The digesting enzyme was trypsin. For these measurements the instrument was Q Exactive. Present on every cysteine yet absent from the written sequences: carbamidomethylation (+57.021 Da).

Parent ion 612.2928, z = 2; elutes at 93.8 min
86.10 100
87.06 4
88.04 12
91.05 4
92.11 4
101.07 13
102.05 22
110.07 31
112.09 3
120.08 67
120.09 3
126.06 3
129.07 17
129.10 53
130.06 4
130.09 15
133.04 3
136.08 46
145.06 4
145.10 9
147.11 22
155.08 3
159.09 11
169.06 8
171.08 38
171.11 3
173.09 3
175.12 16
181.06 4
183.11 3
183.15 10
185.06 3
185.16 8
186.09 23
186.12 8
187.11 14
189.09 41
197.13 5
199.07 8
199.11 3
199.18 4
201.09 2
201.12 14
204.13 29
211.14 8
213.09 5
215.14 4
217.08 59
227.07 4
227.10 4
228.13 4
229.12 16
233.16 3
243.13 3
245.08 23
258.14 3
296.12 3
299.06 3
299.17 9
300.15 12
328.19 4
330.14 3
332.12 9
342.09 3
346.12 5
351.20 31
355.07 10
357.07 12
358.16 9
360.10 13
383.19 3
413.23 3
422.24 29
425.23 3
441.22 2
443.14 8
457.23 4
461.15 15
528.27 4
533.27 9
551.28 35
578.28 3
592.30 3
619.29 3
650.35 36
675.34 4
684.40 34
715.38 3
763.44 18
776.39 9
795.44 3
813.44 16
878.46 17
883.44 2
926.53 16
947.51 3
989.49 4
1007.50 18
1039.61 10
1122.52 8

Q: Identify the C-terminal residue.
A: Residue: lysine (K).

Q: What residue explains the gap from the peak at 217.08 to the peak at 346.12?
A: Observed difference: 129.04. Matching residue: glutamate (E). Residue mass: 129.04.

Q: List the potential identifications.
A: TDEDLVEAFGK
Assignment confidence: firm, 99%
Next best: nothing close

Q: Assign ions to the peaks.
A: y1 at 147.11, y2 at 204.13, y3 at 351.20, y4 at 422.24, y5 at 551.28, y6 at 650.35, y7 at 763.44, y8 at 878.46, y9 at 1007.50, b2 at 217.08, b3 at 346.12, b4 at 461.15, y1-H2O at 129.10, y1-NH3 at 130.09, y2-H2O at 186.12, y2-NH3 at 187.11, y5-H2O at 533.27, y9-H2O at 989.49, b2-H2O at 199.07, b4-H2O at 443.14, a2 at 189.09, int EA-CO at 173.09, int EA at 201.09, int DL-CO at 201.12, int DE-H2O at 227.07, int DL at 229.12, int DE at 245.08, int VEA at 300.15, int DLV at 328.19, int DED-H2O at 342.09, int EDL at 358.16, int DED at 360.10, int EDLV at 457.23, immonium L/I at 86.10, immonium D at 88.04, immonium E at 102.05, immonium F at 120.08

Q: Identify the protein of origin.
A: Reverse transcriptase domain-containing protein (MEDL_39493, A0A8S3SXN3), residues 236 to 246.